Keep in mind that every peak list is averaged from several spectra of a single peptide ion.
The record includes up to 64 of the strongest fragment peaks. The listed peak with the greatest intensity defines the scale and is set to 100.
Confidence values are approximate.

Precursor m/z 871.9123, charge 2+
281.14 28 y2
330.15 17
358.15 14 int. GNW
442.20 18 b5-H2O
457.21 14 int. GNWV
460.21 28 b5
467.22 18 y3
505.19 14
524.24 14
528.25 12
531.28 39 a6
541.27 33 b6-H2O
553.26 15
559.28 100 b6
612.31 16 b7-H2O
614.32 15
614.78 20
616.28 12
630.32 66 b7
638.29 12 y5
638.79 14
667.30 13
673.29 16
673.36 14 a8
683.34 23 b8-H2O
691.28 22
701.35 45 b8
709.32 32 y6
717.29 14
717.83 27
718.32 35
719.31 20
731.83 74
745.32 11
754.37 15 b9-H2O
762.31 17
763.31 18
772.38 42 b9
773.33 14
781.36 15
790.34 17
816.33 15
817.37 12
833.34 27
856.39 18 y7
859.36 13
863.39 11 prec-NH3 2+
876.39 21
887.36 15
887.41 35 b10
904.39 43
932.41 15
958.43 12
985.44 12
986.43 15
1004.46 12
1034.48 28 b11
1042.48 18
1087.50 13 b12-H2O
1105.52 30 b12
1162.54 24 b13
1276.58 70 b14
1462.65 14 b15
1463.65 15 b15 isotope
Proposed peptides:
1) SFGPAVAAADFAGNWVY - almost certain, 99%
Modifications: none
Monoisotopic mass: 1741.8100 Da
Matched intensity: 55%
Source protein: Aquaporin TIP2-2 (TIP2-2, Q9ATL8)

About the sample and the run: The sample analysed here came from Zea mays. Fragmentation method: CID.